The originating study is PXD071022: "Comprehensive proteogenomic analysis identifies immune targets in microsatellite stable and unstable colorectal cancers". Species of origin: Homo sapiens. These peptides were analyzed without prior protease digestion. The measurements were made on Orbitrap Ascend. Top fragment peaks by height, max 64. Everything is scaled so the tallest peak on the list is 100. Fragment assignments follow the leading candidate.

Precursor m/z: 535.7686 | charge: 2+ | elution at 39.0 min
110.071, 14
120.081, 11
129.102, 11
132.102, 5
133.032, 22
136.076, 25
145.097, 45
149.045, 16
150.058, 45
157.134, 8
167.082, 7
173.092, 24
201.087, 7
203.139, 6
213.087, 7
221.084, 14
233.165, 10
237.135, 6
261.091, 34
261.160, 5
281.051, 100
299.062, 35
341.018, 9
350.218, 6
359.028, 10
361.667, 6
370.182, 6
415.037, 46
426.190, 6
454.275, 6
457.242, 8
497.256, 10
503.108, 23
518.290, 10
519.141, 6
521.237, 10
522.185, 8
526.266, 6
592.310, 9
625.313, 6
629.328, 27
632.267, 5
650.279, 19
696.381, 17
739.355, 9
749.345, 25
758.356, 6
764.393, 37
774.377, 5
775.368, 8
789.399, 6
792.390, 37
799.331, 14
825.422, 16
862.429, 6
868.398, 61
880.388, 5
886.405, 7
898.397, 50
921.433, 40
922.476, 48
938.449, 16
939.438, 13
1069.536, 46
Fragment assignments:
y1 +L: 132.102
y2 +A: 203.139
b2 +HV: 237.135
b3 +I: 350.218
b4 +M[Oxidation]: 497.256
b5 +Q: 625.313
b6 +N: 739.355
b6²⁺: 370.182
b7 +E: 868.398
b8 +A: 939.438
b6-NH3²⁺: 361.667
b7-NH3²⁺: 426.190
b8-H2O: 921.433
Imm-H: 110.071
Shortlist:
1) HVIM[Oxidation]QNEAL [high, 99%]
Mods: oxidation on M4 | Chemical formula: C45H75N13O15S | Explained intensity: 17% | Backbone bonds with an ion: 7 of 8 | Taxon: Homo sapiens | Precursor neutral mass: 1069.523 Da
Likely interfering peptide: TAVKNDYEM/2 at m/z 535.75, with y1 150.058, b2 173.092, b6 629.328, b7 792.390, y6 799.331, y7 898.397